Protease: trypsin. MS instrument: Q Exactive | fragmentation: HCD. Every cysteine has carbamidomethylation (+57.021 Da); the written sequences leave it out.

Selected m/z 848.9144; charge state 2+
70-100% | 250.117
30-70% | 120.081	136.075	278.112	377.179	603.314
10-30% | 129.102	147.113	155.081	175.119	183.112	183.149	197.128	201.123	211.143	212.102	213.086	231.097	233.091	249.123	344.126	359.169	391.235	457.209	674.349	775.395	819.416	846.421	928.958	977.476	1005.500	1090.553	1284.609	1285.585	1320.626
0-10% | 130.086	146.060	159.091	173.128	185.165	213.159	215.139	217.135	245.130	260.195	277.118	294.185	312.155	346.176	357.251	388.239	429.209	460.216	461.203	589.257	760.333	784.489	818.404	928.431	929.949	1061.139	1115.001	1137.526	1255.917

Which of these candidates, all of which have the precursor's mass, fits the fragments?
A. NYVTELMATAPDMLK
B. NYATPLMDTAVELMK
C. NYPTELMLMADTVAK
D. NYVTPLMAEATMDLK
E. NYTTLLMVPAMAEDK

Choice A (NYVTELMATAPDMLK). Totals of matched b and y ions: 10 for A, 3 for B, 2 for C, 5 for D and 2 for E.

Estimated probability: 99%
Annotation: 129.102 = y1-H2O, 130.086 = y1-NH3, 136.075 = immonium Y, 147.113 = y1, 173.128 = VT-CO internal, 183.112 = VT-H2O internal, 201.123 = VT internal, 213.086 = PD internal, 217.135 = LM-CO internal, 231.097 = TE internal, 245.130 = LM internal, 250.117 = a2, 260.195 = y2, 278.112 = b2, 344.126 = PDM internal, 359.169 = b3-H2O, 377.179 = b3, 391.235 = y3, 457.209 = PDML internal, 460.216 = b4-H2O, 461.203 = b4-NH3, 589.257 = b5-H2O, 603.314 = y5, 674.349 = y6, 775.395 = y7, 977.476 = y9, 1090.553 = y10